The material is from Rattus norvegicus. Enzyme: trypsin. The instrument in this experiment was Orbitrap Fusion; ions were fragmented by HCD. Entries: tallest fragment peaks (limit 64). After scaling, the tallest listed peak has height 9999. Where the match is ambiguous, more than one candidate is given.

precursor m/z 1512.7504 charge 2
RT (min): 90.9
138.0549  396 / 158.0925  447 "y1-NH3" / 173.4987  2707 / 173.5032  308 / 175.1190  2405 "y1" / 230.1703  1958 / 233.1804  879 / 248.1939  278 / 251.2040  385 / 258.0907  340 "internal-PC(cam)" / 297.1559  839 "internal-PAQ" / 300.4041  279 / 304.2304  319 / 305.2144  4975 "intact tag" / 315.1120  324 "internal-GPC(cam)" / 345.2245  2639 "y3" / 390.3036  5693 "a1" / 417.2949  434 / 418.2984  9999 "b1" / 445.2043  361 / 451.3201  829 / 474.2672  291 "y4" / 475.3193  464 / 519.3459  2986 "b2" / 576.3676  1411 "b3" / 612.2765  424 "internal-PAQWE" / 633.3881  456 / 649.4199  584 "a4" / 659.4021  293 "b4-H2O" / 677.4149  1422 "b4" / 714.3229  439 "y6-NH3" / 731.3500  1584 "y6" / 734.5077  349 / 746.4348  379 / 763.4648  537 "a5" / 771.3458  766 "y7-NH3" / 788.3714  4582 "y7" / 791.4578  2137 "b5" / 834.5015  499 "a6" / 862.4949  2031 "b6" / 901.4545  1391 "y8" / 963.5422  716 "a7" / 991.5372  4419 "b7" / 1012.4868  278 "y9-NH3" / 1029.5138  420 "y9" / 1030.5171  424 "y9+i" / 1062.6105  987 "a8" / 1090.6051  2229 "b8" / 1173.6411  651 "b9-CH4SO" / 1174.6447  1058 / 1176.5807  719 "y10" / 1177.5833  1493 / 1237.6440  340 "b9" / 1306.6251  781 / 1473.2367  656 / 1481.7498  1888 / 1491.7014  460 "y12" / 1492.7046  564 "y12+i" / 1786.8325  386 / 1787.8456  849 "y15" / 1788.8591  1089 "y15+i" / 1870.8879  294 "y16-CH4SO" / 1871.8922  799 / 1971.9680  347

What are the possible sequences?
(tmtpro)-ITGTNAEVM(ox)PAQWEFQIGPC(cam)EGIR
Conf.: confident